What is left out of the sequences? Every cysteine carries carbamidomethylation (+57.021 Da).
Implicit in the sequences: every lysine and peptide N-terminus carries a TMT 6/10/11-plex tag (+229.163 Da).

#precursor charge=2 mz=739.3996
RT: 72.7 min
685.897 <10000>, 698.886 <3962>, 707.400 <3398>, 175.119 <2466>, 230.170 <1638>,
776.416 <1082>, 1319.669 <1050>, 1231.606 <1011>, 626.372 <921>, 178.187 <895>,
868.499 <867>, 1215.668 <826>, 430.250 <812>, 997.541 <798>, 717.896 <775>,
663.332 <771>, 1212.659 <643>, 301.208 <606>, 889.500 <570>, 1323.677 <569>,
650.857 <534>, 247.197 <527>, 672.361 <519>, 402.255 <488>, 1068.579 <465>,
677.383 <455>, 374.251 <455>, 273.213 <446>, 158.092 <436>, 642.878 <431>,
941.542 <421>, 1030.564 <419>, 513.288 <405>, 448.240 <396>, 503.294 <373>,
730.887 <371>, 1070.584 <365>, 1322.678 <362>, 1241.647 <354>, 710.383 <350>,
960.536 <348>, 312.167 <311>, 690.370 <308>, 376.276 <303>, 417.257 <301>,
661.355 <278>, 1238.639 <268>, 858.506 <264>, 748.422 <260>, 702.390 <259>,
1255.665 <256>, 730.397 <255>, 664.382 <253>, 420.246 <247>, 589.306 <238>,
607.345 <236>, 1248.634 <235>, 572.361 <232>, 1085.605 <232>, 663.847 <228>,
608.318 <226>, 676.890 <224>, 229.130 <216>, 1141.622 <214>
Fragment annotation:
* 158.09 = y1-NH3
* 175.12 = y1
* 229.13 = y2-NH3
* 230.17 = whole tag
* 420.25 = a1
* 448.24 = b1
* 589.31 = y6
* 663.33 = b3
* 702.39 = y7
* 730.40 = p-H2O^2
* 730.89 = p-NH3^2
* 748.42 = a4
* 776.42 = b4
* 889.50 = b5
* 960.54 = b6
* 1030.56 = y10
Match: W(diox)SQLLANSAAR
Confidence: good
Modified residues: dioxidation on W1; Calculated mass: 1476.7888 Da; Matched intensity: 21%; Cleavages seen: 6 of 10; Protein match: Spectrin alpha chain, non-erythrocytic 1 (SPTAN1, Q13813); Residues: 2065-2075; Measured neutral mass: 1476.785 Da; Residues whose order the peaks leave open: S2-Q3, N7-A10

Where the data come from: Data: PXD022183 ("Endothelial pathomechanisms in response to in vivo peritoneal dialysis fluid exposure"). Species: Homo sapiens. The digest was prepared with trypsin. The fragmentation method was HCD, and the measurements were made on Q Exactive.